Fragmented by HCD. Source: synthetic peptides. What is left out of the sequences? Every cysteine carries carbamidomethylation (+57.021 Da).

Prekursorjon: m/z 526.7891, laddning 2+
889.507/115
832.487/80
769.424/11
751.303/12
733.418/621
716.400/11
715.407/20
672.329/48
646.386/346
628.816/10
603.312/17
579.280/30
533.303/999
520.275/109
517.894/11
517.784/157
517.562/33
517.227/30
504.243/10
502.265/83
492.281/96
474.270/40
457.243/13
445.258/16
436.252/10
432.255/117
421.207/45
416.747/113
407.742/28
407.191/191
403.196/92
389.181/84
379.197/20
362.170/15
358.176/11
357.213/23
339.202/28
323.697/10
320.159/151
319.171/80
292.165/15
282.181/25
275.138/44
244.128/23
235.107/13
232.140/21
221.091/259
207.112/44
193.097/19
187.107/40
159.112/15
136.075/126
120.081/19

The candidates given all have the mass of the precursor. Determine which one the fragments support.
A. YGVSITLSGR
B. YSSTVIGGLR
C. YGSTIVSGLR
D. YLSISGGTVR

Answer: A, YGVSITLSGR.

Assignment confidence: almost certain, 99%
Peak assignments: 232.140 [y2], 319.171 [y3], 432.255 [y4], 533.303 [y5], 646.386 [y6], 323.697 [y6^2], 733.418 [y7], 832.487 [y8], 416.747 [y8^2], 889.507 [y9], 445.258 [y9^2], 221.091 [b2], 320.159 [b3], 407.191 [b4], 520.275 [b5], 715.407 [y7-18], 407.742 [y8-18^2], 436.252 [y9-18^2], 389.181 [b4-18], 502.265 [b5-18], 603.312 [b6-18], 716.400 [b7-18], 193.097 [a2], 292.165 [a3], 379.197 [a4], 492.281 [a5], 517.784 [precursor-18^2], 159.112 [int(VS-28)], 187.107 [int(VS)], 244.128 [int(GVS)], 357.213 [int(GVSI)], 136.075 [Y immonium]